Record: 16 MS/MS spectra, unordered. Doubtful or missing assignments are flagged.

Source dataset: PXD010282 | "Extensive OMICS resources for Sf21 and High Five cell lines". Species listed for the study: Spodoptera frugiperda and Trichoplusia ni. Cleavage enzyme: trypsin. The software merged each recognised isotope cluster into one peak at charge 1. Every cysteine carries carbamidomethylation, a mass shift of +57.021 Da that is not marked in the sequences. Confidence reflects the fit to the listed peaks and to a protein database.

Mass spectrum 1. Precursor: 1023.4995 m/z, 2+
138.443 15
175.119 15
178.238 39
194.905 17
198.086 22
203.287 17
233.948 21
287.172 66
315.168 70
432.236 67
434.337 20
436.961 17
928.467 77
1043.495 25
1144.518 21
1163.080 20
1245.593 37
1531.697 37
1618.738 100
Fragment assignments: 175.12 = y1+, 198.09 = b3-H2O+, 287.17 = a4+, 315.17 = b4+, 432.24 = y3+, 928.47 = y8+, 1043.50 = y9+, 1245.59 = y11+, 1531.70 = y14+, 1618.74 = y15+
Best hit: ASGVISGTQTTDNGPIDWAR
Reliability: strong

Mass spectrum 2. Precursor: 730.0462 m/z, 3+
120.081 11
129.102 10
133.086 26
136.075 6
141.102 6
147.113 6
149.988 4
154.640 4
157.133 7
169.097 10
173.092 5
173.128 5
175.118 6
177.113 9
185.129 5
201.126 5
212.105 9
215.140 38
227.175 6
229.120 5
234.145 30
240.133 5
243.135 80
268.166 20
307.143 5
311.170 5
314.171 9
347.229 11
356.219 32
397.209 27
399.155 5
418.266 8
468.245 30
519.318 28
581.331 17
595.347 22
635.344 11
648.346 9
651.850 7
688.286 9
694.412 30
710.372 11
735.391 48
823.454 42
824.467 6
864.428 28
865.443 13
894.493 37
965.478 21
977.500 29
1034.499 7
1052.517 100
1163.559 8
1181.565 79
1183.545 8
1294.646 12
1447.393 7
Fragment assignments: 129.10 = y1-H2O+, 141.10 = internal AP-CO, 147.11 = y1+, 157.13 = internal LA-CO, 169.10 = internal AP, 173.09 = internal TA, 185.13 = internal LA, 201.13 = y4-NH3++, 215.14 = a2+, 229.12 = internal VE, 234.15 = y2+, 240.13 = internal APA, 243.14 = b2+, 268.17 = internal PAV, 314.17 = internal ELA, 347.23 = y3+, 356.22 = b3+, 397.21 = internal PAVE, 418.27 = y4+, 468.25 = internal PAVEA, 519.32 = y5+, 581.33 = internal PAVEAI, 595.35 = b6+, 694.41 = b7+, 735.39 = y7+, 823.45 = b8+, 864.43 = y8+, 894.49 = b9+, 965.48 = y9+, 1034.50 = y10-H2O+, 1052.52 = y10+, 1163.56 = y11-H2O+, 1181.57 = y11+, 1294.65 = y12+
Best hit: IELAPAVEAIESTESETALSK
Reliability: very strong

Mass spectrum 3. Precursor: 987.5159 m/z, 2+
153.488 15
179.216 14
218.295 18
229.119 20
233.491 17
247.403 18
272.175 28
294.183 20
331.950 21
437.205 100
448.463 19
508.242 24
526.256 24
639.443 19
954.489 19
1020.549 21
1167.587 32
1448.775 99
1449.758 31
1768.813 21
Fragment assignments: 229.12 = internal LD, 294.18 = y2+, 437.21 = b4-H2O+, 508.24 = b5-H2O+, 526.26 = b5+, 954.49 = b9+, 1020.55 = y10+, 1167.59 = y11+, 1448.78 = y14+
Best hit: EPLDAPLAFDADGLALAFK
Reliability: weak

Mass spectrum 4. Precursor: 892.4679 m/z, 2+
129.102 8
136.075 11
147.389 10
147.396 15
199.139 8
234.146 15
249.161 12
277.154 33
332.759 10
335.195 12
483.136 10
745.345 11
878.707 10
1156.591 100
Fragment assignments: 129.10 = y1-H2O+, 136.08 = Y immonium, 234.15 = y2+, 249.16 = a2+, 277.15 = b2+, 335.20 = y3+, 1156.59 = y10+
Best hit: IYLTHPTFFSEITSK
Reliability: strong

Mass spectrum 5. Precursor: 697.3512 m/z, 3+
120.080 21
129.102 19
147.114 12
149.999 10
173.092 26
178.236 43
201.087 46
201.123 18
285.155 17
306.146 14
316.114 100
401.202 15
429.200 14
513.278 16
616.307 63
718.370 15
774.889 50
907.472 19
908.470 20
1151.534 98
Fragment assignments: 173.09 = a2+, 201.09 = b2+, 285.16 = internal ING, 316.11 = b3+, 401.20 = a4+, 429.20 = b4+, 616.31 = y5+, 774.89 = y13++, 907.47 = y7+, 908.47 = y7+ 13C, 1151.53 = y9+
Best hit: AEDLINGLIEDYKPQSER
Reliability: strong

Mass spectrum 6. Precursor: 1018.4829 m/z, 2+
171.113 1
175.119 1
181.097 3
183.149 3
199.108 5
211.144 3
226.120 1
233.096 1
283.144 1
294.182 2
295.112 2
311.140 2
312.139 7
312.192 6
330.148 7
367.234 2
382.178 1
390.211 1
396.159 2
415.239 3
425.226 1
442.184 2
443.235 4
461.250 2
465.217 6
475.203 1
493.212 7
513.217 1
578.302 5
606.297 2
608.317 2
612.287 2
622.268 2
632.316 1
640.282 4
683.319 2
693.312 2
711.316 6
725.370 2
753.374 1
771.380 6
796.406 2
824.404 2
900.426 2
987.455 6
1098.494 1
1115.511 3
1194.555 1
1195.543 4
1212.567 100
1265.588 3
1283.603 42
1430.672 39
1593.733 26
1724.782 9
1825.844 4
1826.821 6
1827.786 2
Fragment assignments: 171.11 = internal PT-CO, 175.12 = y1+, 181.10 = internal PT-H2O, 183.15 = a2+, 199.11 = internal PT, 211.14 = b2+, 226.12 = internal PQ, 233.10 = internal TM, 283.14 = internal YF-CO, 294.18 = b3-H2O+, 295.11 = internal MY, 311.14 = internal YF, 312.14 = internal PTM-H2O, 312.19 = b3+, 330.15 = internal PTM, 382.18 = internal YFA, 390.21 = y3+, 396.16 = internal TMY, 415.24 = a4+, 425.23 = b4-H2O+, 443.24 = b4+, 461.25 = y4+, 493.21 = internal PTMY, 513.22 = internal MYFA, 578.30 = a5+, 606.30 = b5+, 608.32 = y5+, 640.28 = internal PTMYF, 711.32 = internal PTMYFA, 725.37 = a6+, 753.37 = b6+, 771.38 = y6+, 796.41 = a7+, 824.40 = b7+, 900.43 = y7+, 987.46 = y8+, 1098.49 = y9-NH3+, 1115.51 = y9+, 1194.56 = y10-H2O+, 1195.54 = y10-NH3+, 1212.57 = y10+, 1265.59 = b11+, 1283.60 = y11+, 1430.67 = y12+, 1593.73 = y13+, 1724.78 = y14+
Best hit: IPTMYFAPQSEYFANTR
Reliability: very strong

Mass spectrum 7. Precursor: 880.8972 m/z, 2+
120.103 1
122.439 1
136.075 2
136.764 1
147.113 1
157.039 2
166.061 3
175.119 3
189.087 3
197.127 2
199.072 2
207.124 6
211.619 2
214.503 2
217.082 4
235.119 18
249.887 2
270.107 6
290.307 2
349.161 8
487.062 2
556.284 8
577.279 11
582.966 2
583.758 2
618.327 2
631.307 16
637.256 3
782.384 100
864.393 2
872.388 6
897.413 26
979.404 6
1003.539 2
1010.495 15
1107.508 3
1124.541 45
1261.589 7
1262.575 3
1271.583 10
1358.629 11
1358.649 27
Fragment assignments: 136.08 = Y immonium, 175.12 = y1+, 189.09 = a2+, 199.07 = b2-H2O+, 207.12 = internal PH-CO, 217.08 = b2+, 235.12 = internal PH, 270.11 = b3-H2O+, 349.16 = internal PHN, 556.28 = y4+, 631.31 = y10++, 637.26 = b6+, 782.38 = y6+, 864.39 = b8+, 872.39 = p-NH3++, 897.41 = y7+, 979.40 = b9+, 1010.50 = y8+, 1107.51 = y9-NH3+, 1124.54 = y9+, 1261.59 = y10+, 1358.65 = y11+
Best hit: DTADPHNIDPEAYFR
Reliability: very strong

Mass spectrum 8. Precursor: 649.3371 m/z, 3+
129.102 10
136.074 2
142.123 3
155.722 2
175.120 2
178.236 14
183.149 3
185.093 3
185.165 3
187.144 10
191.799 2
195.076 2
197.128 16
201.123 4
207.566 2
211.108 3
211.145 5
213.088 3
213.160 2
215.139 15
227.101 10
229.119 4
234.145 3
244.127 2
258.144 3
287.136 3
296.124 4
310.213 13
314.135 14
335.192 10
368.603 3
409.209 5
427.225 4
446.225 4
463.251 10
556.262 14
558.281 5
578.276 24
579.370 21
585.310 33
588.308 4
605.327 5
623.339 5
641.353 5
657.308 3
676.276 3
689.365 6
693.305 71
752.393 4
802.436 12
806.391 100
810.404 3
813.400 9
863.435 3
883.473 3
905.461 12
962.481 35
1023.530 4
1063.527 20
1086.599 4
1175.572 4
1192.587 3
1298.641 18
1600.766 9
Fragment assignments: 129.10 = y1-H2O+, 183.15 = internal LP-CO, 185.17 = internal VI-CO, 187.14 = a2+, 197.13 = b2-H2O+, 201.12 = internal SL, 211.15 = internal LP, 213.16 = internal VI, 215.14 = b2+, 227.10 = internal PE, 229.12 = internal ID, 234.15 = y2+, 258.14 = internal TGV, 296.12 = internal PES-H2O, 310.21 = b3-H2O+, 314.14 = internal PES, 335.19 = y3+, 446.23 = y4-NH3+, 463.25 = y4+, 556.26 = internal PESLE, 578.28 = y5+, 623.34 = b6-H2O+, 641.35 = b6+, 657.31 = internal PESLET, 676.28 = y6-NH3+, 693.31 = y6+, 806.39 = y7+, 883.47 = b8+, 905.46 = y8+, 962.48 = y9+, 1023.53 = b10-H2O+, 1063.53 = y10+, 1600.77 = y15-H2O+
Best hit: ITLPESLETGVIDDQTSK
Reliability: very strong

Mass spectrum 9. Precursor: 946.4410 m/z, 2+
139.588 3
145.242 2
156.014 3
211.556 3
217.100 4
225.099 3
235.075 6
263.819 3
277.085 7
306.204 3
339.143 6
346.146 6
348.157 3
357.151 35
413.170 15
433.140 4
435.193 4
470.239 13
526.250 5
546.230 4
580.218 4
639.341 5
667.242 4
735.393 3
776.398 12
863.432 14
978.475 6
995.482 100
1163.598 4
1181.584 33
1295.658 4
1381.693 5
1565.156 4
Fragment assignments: 217.10 = b2-H2O+, 225.10 = internal HS, 235.08 = internal M[+15.9949]S, 277.09 = internal EM[+15.9949], 339.14 = y3-H2O+, 346.15 = b3-H2O+, 348.16 = internal M[+15.9949]SL, 357.15 = y3+, 413.17 = internal PAED, 435.19 = internal M[+15.9949]SLS, 470.24 = y4+, 526.25 = internal PAEDI, 580.22 = b5-H2O+, 639.34 = internal PAEDIL, 995.48 = y9+, 1181.58 = y11+, 1381.69 = y13+
Best hit: FSEM[+15.9949]SLSVPAEDILHSN
Reliability: strong

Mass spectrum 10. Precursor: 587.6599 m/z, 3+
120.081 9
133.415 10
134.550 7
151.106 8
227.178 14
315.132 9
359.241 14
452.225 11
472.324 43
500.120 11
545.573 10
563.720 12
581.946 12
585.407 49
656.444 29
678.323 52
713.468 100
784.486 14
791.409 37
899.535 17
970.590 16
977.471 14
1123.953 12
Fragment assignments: 227.18 = internal IL, 315.13 = internal ADAG, 359.24 = y3+, 452.23 = b5+, 472.32 = y4+, 585.41 = y5+, 656.44 = y6+, 678.32 = b7+, 713.47 = y7+, 791.41 = b8+, 899.54 = y9+, 977.47 = b10+
Best hit: GLHGSPELADAGAILALR
Reliability: very strong

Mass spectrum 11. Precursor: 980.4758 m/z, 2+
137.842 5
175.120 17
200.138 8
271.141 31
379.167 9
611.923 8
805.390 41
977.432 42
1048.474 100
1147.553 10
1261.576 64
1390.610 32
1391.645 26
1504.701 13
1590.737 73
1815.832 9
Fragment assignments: 175.12 = y1+, 271.14 = b3+, 805.39 = y6+, 977.43 = y8+, 1048.47 = y9+, 1147.55 = y10+, 1261.58 = y11+, 1390.61 = y12+, 1590.74 = y14+
Best hit: AAQVSLENVAGDVCELER
Reliability: very strong

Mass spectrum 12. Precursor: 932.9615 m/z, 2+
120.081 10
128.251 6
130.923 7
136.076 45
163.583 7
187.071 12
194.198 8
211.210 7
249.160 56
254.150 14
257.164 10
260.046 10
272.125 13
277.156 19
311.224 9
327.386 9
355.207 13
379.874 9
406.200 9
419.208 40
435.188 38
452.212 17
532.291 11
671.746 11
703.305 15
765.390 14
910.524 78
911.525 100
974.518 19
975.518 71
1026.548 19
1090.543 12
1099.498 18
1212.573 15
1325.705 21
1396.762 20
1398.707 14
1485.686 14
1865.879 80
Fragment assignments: 136.08 = Y immonium, 249.16 = a2+, 277.16 = b2+, 355.21 = y3-CH4SO+, 406.20 = b3+, 419.21 = y3+, 532.29 = y4+, 910.52 = y8-CH4SO+, 974.52 = y8+
Best hit: LYEAGELDPLTMLPM[+15.9949]R
Reliability: strong

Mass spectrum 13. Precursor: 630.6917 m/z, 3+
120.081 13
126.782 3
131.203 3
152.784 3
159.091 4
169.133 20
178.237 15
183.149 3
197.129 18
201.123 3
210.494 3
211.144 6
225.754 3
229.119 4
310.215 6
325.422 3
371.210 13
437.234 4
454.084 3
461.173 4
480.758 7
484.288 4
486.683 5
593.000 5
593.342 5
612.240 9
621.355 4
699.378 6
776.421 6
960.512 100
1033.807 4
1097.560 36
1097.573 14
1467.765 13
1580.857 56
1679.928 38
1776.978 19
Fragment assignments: 159.09 = W immonium, 169.13 = internal PV-CO, 183.15 = a2+, 197.13 = internal PV, 211.14 = b2+, 310.22 = b3+, 371.21 = internal LAW, 480.76 = y9++, 593.00 = y16+++, 776.42 = y7+, 960.51 = y9+, 1097.57 = y10+, 1467.77 = y13+, 1580.86 = y14+, 1679.93 = y15+, 1776.98 = y16+
Best hit: IPVLAWIHPSSQATITR
Reliability: strong

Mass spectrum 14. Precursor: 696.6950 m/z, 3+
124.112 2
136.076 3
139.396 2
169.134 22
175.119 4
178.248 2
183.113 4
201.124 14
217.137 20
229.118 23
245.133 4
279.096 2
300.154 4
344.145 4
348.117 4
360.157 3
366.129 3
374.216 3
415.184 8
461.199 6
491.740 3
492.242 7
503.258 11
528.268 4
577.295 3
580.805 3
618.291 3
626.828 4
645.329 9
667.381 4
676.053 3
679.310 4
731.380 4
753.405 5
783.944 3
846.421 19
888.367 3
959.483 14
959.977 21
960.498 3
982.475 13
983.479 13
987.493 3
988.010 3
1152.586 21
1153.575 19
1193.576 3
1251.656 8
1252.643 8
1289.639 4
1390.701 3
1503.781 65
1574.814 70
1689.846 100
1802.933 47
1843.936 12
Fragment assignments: 136.08 = Y immonium, 175.12 = y1+, 217.14 = a2+, 245.13 = b2+, 360.16 = b3+, 374.22 = y3+, 491.74 = y8++, 492.24 = y8++ 13C, 503.26 = y4+, 618.29 = y5+, 731.38 = y6+, 982.48 = y8+, 983.48 = y8+ 13C, 987.49 = y17++, 1152.59 = y10+, 1251.66 = y11+
Best hit: IMDYSLLVGIHNLDEAQR picked at isotope +1
Reliability: strong

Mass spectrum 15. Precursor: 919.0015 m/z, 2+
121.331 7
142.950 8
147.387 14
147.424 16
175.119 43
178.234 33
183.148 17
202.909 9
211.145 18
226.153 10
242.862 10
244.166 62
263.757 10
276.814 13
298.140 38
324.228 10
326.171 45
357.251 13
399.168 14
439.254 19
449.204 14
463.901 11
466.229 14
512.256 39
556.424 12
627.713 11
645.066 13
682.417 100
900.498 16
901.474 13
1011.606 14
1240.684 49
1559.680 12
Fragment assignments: 183.15 = a2+, 211.15 = b2+, 244.17 = y2+, 298.14 = internal PAE, 326.17 = internal PVE, 357.25 = y3+, 439.25 = internal PVEL, 682.42 = y6+, 1240.68 = y12+
Best hit: IPAESVTEGTAVPVELPK
Reliability: strong

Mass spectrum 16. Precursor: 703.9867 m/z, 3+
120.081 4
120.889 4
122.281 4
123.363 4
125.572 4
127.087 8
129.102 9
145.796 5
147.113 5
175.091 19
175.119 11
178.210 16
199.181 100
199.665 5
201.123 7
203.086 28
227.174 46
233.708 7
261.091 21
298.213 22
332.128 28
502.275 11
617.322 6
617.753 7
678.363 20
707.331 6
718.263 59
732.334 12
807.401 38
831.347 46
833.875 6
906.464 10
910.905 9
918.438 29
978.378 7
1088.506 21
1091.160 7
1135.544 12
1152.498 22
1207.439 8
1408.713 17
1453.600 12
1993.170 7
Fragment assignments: 120.08 = F immonium, 129.10 = y1-H2O+, 147.11 = y1+, 199.18 = a2+, 201.12 = y2-NH3+, 227.17 = b2+, 298.21 = b3+, 332.13 = internal AME, 502.28 = y4+, 732.33 = y6+, 918.44 = y8+, 1088.51 = y10-CH4SO+, 1152.50 = y10+, 1453.60 = y13+
Best hit: IIAMEVDDASM[+15.9949]SVDDHFAK
Reliability: strong